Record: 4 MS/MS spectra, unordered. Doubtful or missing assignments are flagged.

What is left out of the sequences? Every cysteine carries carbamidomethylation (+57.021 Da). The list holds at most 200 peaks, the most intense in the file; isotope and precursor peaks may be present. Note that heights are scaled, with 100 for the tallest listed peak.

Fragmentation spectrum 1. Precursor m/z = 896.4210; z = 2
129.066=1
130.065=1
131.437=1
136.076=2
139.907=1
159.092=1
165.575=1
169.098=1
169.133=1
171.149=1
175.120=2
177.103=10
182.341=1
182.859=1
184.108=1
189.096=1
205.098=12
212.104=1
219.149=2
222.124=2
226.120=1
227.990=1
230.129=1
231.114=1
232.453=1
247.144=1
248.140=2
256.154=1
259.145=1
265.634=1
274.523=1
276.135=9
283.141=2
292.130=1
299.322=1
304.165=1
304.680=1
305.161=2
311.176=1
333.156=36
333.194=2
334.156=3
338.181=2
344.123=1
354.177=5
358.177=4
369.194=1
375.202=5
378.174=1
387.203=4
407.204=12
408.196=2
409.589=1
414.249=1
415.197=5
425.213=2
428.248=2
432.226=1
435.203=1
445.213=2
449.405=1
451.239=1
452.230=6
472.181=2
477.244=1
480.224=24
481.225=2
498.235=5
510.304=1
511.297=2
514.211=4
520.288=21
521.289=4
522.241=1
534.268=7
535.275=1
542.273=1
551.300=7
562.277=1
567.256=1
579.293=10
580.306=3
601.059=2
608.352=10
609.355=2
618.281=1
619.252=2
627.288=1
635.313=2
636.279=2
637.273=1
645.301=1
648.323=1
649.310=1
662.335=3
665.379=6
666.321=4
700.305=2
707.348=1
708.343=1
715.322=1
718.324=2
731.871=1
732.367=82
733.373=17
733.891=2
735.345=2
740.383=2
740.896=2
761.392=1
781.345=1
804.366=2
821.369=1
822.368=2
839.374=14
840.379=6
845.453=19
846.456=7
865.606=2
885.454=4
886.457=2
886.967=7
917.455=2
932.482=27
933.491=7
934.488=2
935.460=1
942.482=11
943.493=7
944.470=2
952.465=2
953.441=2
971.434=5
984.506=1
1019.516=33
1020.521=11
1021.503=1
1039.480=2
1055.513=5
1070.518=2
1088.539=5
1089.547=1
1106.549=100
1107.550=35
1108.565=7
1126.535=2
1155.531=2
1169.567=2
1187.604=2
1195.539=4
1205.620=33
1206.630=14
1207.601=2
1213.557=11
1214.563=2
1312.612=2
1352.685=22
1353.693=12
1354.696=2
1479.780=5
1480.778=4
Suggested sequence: GFQFVSSSLP[Oxidation]DICYR (prob. 25%)
Matched peaks:
- 175.120: y1
- 338.181: y2
- 839.374: y6
- 952.465: y7
- 1039.480: y8
- 1126.535: y9
- 1213.557: y10
- 1312.612: y11
- 205.098: b2
- 333.156: b3
- 480.224: b4
- 579.293: b5
- 666.321: b6
- 821.369: y6-H2O
- 1195.539: y10-H2O
- 562.277: b5-NH3
- 648.323: b6-H2O
- 649.310: b6-NH3
- 735.345: b7-H2O
- 822.368: b8-H2O
- 935.460: b9-H2O
- 177.103: a2
- 305.161: a3
- 452.230: a4
- 551.300: a5
- 375.202: QFV internal
- 136.076: imm Y
- 334.156: b3+i
- 481.225: b4+i
- 840.379: y6+i
- 1214.563: y10+i

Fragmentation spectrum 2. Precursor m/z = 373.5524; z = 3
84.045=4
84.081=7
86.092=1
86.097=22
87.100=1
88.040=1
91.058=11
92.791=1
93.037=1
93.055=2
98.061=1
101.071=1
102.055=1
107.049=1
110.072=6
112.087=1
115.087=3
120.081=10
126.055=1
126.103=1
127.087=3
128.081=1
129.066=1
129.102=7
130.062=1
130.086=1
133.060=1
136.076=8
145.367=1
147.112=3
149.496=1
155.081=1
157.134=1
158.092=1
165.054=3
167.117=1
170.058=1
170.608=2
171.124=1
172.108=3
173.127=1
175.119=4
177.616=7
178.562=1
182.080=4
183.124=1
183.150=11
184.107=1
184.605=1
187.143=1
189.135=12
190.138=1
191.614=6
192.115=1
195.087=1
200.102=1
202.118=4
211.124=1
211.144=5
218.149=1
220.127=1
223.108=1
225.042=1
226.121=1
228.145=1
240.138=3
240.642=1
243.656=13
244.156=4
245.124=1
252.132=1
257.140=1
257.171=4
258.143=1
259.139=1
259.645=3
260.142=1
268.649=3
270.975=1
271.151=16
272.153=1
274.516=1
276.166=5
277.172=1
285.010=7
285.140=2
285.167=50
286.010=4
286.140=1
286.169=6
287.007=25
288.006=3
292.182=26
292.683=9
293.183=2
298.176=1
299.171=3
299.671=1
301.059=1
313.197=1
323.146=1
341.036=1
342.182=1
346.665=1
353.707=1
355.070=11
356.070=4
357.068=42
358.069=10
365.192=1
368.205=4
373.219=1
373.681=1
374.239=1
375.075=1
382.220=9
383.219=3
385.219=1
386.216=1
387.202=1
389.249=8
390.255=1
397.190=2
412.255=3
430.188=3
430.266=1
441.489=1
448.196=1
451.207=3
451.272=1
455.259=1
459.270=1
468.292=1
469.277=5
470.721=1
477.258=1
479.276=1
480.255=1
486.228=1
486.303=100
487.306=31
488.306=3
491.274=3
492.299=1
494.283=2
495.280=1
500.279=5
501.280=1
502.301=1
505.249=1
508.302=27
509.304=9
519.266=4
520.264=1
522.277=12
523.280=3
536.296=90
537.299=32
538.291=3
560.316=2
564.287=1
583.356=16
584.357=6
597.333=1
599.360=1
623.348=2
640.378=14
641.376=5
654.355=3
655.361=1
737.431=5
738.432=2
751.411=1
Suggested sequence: R[Methyl]GGPPGPPISR[Methyl] (prob. 85%)
Formula: C49H83N17O13
Calculated monoisotopic mass: 1117.6356 Da
Bond coverage: 9 of 10
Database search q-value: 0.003
Species: Homo sapiens
Order taken from the database: R1-G2
Matched peaks:
- 189.135: y1
- 276.166: y2
- 389.249: y3
- 486.303: y4
- 243.656: y4^2
- 583.356: y5
- 292.182: y5^2
- 640.378: y6
- 737.431: y7
- 228.145: b2
- 285.167: b3
- 382.220: b4
- 191.614: b4^2
- 479.276: b5
- 240.138: b5^2
- 536.296: b6
- 268.649: b6^2
- 171.124: y1-H2O
- 172.108: y1-NH3
- 259.139: y2-NH3
- 468.292: y4-H2O
- 469.277: y4-NH3
- 623.348: y6-NH3
- 365.192: b4-NH3
- 519.266: b6-NH3
- 259.645: b6-H2O^2
- 257.171: a3
- 508.302: a6
- 127.087: GP-CO internal
- 155.081: GP internal
- 183.150: PI-CO internal
- 211.144: PI internal
- 252.132: GPP internal
- 298.176: PIS internal
- 86.097: imm L/I
- 87.100: imm L/I+i
- 190.138: y1+i
- 192.115: b4^2+i
- 240.642: b5^2+i
- 244.156: y4^2+i
- 277.172: y2+i
- 286.169: b3+i
- 292.683: y5^2+i
- 293.183: y5^2+2i
- 390.255: y3+i
- 487.306: y4+i
- 488.306: y4+2i
- 509.304: a6+i
- 520.264: b6-NH3+i
- 537.299: b6+i
- 584.357: y5+i
- 641.376: y6+i
- 738.432: y7+i

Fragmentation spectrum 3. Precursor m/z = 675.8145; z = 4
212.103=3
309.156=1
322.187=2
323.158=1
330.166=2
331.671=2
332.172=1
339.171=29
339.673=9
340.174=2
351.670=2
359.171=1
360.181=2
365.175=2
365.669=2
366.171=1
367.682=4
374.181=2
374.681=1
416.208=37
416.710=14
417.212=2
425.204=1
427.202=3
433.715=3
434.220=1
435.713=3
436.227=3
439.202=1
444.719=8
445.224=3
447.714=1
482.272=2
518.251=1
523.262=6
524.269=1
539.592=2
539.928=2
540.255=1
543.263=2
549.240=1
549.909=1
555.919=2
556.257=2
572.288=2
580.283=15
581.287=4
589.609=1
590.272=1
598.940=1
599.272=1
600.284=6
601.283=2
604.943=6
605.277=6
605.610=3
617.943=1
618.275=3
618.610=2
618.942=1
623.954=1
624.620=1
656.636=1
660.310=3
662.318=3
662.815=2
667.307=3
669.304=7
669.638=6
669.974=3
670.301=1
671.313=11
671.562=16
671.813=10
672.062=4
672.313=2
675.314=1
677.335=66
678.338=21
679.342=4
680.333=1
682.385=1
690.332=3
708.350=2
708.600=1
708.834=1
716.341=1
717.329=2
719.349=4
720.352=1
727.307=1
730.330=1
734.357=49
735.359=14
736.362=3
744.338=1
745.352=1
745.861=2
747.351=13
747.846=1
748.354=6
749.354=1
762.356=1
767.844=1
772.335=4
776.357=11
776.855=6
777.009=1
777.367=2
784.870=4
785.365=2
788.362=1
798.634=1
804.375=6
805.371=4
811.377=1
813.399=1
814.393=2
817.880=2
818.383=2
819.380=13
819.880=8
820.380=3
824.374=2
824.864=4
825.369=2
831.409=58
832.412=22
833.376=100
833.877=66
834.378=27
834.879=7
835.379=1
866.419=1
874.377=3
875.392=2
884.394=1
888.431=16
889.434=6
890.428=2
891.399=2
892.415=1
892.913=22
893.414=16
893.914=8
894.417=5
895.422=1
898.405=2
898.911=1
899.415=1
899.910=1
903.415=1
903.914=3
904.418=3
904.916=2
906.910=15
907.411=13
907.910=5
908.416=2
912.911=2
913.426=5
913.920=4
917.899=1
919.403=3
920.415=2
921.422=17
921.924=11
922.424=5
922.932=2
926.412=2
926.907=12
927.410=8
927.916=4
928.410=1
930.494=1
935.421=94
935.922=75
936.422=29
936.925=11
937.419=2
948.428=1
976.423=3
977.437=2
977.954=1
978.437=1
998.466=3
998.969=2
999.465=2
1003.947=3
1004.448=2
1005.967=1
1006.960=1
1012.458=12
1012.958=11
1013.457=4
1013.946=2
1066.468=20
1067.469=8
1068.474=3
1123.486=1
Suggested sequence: SGR[Methyl]GGNFGFGDSR[Methyl]GGGGNFGPGPGSNFR (prob. 80%)
Matched peaks:
- 322.187: y2
- 436.227: y3
- 523.262: y4
- 580.283: y5
- 339.171: y6^2
- 734.357: y7
- 367.682: y7^2
- 831.409: y8
- 416.208: y8^2
- 888.431: y9
- 444.719: y9^2
- 518.251: y10^2
- 903.914: y19^2
- 1005.967: y21^2
- 543.263: b6
- 690.332: b7
- 747.351: b8
- 374.181: b8^2
- 447.714: b9^2
- 1066.468: b11
- 662.318: b13^2
- 776.357: b17^2
- 833.376: b18^2
- 555.919: b18^3
- 906.910: b19^2
- 604.943: b19^3
- 935.421: b20^2
- 623.954: b20^3
- 1012.458: b22^2
- 660.310: y6-NH3
- 330.166: y6-H2O^2
- 716.341: y7-H2O
- 717.329: y7-NH3
- 359.171: y7-NH3^2
- 813.399: y8-H2O
- 435.713: y9-H2O^2
- 730.330: b8-NH3
- 365.175: b8-H2O^2
- 365.669: b8-NH3^2
- 439.202: b9-NH3^2
- 767.844: b17-NH3^2
- 824.374: b18-H2O^2
- 824.864: b18-NH3^2
- 898.405: b19-NH3^2
- 926.412: b20-H2O^2
- 926.907: b20-NH3^2
- 1003.947: b22-NH3^2
- 671.313: precursor-H2O^4
- 671.562: precursor-NH3^4
- 212.103: GPG internal
- 309.156: GPGP internal
- 339.673: y6^2+i
- 340.174: y6^2+2i
- 366.171: b8-NH3^2+i
- 374.681: b8^2+i
- 416.710: y8^2+i
- 417.212: y8^2+2i
- 445.224: y9^2+i
- 524.269: y4+i
- 556.257: b18^3+i
- 581.287: y5+i
- 605.277: b19^3+i
- 605.610: b19^3+2i
- 662.815: b13^2+i
- 671.813: precursor-NH3^4+i
- 672.062: precursor-NH3^4+2i
- 672.313: precursor-NH3^4+3i
- 735.359: y7+i
- 736.362: y7+2i
- 748.354: b8+i
- 749.354: b8+2i
- 776.855: b17^2+i
- 825.369: b18-NH3^2+i
- 832.412: y8+i
- 833.877: b18^2+i
- 834.378: b18^2+2i
- 834.879: b18^2+3i
- 889.434: y9+i
- 898.911: b19-NH3^2+i
- 899.415: b19-NH3^2+2i
- 899.910: b19-NH3^2+3i
- 904.418: y19^2+i
- 904.916: y19^2+2i
- 907.411: b19^2+i
- 907.910: b19^2+2i
- 908.416: b19^2+3i
- 927.410: b20-NH3^2+i
- 927.916: b20-NH3^2+2i
- 928.410: b20-NH3^2+3i
- 935.922: b20^2+i
- 936.422: b20^2+2i
- 936.925: b20^2+3i
- 1004.448: b22-NH3^2+i
- 1012.958: b22^2+i
- 1013.457: b22^2+2i
- 1067.469: b11+i
- 1068.474: b11+2i

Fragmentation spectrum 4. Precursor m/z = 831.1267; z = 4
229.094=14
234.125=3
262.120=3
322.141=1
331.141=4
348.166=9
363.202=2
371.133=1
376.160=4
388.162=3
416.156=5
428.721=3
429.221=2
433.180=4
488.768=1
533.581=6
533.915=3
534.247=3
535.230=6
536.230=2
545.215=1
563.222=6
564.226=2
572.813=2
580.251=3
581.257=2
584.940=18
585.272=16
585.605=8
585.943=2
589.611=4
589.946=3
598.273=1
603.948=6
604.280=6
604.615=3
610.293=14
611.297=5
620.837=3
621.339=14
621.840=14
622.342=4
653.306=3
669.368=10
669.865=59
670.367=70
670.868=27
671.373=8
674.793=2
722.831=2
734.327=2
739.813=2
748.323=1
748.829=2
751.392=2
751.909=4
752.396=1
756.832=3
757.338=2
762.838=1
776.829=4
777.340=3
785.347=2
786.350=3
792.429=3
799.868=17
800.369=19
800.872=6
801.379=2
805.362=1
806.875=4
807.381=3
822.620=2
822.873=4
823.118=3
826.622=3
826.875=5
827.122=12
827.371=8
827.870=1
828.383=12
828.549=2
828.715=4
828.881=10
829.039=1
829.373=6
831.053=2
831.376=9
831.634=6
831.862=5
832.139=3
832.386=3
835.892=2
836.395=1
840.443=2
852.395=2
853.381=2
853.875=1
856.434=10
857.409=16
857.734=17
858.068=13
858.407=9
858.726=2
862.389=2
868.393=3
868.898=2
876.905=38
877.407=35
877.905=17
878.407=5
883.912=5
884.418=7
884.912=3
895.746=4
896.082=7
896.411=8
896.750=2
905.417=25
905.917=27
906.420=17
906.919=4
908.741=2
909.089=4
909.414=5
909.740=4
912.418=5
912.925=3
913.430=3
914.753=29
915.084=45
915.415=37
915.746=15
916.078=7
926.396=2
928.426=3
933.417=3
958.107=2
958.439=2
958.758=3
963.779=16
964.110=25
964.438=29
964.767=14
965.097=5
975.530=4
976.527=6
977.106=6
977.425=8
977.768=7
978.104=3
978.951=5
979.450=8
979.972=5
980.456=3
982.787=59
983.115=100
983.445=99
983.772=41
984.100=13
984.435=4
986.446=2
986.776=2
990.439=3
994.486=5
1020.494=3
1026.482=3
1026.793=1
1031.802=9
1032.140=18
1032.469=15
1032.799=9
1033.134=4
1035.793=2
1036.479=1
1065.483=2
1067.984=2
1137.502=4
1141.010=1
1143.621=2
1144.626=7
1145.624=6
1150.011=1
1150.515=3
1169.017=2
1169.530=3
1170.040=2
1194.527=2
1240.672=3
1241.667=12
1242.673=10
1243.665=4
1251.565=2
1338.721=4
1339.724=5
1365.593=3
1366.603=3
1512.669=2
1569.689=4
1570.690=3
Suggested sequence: GGNFGFGDSR[Dimethyl]GGGGNFGPGPGSNFR[Dimethyl]GGSDGYGSGR (prob. 70%) / GGNFGFGDSR[Dimethyl]GGGGNFGPGPGSNFRGGSDGYGSGR[Dimethyl] (prob. 5%)
The site of the modification is ambiguous.
Matched peaks, taking the likeliest candidate:
- 722.831: y14^2
- 799.868: y16^2
- 533.581: y16^3
- 828.383: y17^2
- 876.905: y18^2
- 584.940: y18^3
- 905.417: y19^2
- 603.948: y19^3
- 978.951: y20^2
- 1150.011: y25^2
- 857.409: y27^3
- 895.746: y28^3
- 914.753: y29^3
- 963.779: y30^3
- 1031.802: y32^3
- 229.094: b3
- 376.160: b4
- 433.180: b5
- 580.251: b6
- 1137.502: b12
- 1194.527: b13
- 1251.565: b14
- 1365.593: b15
- 1512.669: b16
- 756.832: b16^2
- 1569.689: b17
- 785.347: b17^2
- 862.389: b19^2
- 928.426: b30^3
- 868.393: y18-NH3^2
- 1141.010: y25-H2O^2
- 416.156: b5-NH3
- 563.222: b6-NH3
- 674.793: b15-NH3^2
- 748.323: b16-NH3^2
- 776.829: b17-NH3^2
- 853.381: b19-H2O^2
- 348.166: a4
- 826.622: precursor-H2O^4
- 826.875: precursor-NH3^4
- 234.125: NF-CO internal
- 262.120: NF internal
- 533.915: y16^3+i
- 534.247: y16^3+2i
- 564.226: b6-NH3+i
- 581.257: b6+i
- 585.272: y18^3+i
- 585.605: y18^3+2i
- 585.943: y18^3+3i
- 604.280: y19^3+i
- 604.615: y19^3+2i
- 757.338: b16^2+i
- 800.369: y16^2+i
- 800.872: y16^2+2i
- 801.379: y16^2+3i
- 827.122: precursor-NH3^4+i
- 827.371: precursor-NH3^4+2i
- 828.881: y17^2+i
- 853.875: b19-H2O^2+i
- 868.898: y18-NH3^2+i
- 877.407: y18^2+i
- 877.905: y18^2+2i
- 878.407: y18^2+3i
- 896.082: y28^3+i
- 896.411: y28^3+2i
- 896.750: y28^3+3i
- 905.917: y19^2+i
- 906.420: y19^2+2i
- 906.919: y19^2+3i
- 915.084: y29^3+i
- 915.415: y29^3+2i
- 915.746: y29^3+3i
- 964.110: y30^3+i
- 964.438: y30^3+2i
- 964.767: y30^3+3i
- 979.450: y20^2+i
- 1032.140: y32^3+i
- 1032.469: y32^3+2i
- 1032.799: y32^3+3i
- 1150.515: y25^2+i
- 1366.603: b15+i
- 1570.690: b17+i

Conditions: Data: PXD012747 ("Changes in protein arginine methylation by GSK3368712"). Source organism: Homo sapiens. Urea lysis, reduction, alkylation, trypsin digestion, C18 desalting; immunoaffinity enrichment (MethylScan) with mono-methyl, asymmetric and symmetric dimethyl arginine motif antibodies; STAGE tip cleanup, secondary trypsin digest; label-free LC-MS/MS on Orbitrap Fusion Lumos. Protein digestion was performed with trypsin. Fragmentation | HCD.